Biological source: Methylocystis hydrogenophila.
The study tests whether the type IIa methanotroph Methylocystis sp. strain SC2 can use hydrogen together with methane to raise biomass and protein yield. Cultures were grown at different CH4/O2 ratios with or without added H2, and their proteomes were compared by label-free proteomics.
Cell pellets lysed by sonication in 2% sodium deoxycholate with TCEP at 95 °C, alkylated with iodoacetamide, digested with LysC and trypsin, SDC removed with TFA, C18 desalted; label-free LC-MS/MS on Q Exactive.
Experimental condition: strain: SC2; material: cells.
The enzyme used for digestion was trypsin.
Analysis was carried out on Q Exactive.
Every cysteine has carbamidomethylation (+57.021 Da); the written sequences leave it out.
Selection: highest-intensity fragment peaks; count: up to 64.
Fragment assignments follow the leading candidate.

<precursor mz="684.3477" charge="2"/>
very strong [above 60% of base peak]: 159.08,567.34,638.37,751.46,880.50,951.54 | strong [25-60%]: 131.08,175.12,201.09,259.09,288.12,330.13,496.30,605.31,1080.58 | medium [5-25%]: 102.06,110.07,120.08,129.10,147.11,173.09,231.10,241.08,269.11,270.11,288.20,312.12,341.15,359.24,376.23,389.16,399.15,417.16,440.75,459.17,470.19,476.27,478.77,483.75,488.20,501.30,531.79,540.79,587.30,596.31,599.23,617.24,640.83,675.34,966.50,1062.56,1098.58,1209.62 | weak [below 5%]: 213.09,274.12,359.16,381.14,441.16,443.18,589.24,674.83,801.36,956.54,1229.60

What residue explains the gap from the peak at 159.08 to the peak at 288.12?
The gap equals 129.04 and corresponds to glutamate (E), which has a residue mass of 129.04.

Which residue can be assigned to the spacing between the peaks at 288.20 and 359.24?
The spacing of 71.04 matches alanine (A), whose residue mass is 71.04.

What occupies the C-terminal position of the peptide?
It is arginine (R).

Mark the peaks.
102.06 [E immonium], 110.07 [H immonium], 131.08 [a2], 159.08 [b2], 173.09 [AE-28 internal], 175.12 [y1], 201.09 [AE internal], 231.10 [EE-28 internal], 241.08 [EE-18 internal], 259.09 [EE internal], 270.11 [b3-18], 288.12 [b3], 288.20 [y2], 312.12 [AEE-18 internal], 330.13 [AEE internal], 359.24 [y3], 376.23 [y7^2+], 389.16 [a4], 399.15 [b4-18], 417.16 [b4], 440.75 [y8^2+], 459.17 [EEAE internal], 470.19 [b5-18], 476.27 [y9^2+], 488.20 [b5], 496.30 [y4], 531.79 [y10-18^2+], 540.79 [y10^2+], 567.34 [y5], 589.24 [a6], 596.31 [y11-18^2+], 599.23 [b6-18], 605.31 [y11^2+], 617.24 [b6], 638.37 [y6], 640.83 [y12^2+], 675.34 [precursor-18^2+], 751.46 [y7], 801.36 [b8], 880.50 [y8], 951.54 [y9], 1062.56 [y10-18], 1080.58 [y10], 1209.62 [y11]

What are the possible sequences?
1. SAEEAELAAHAIR [0.99]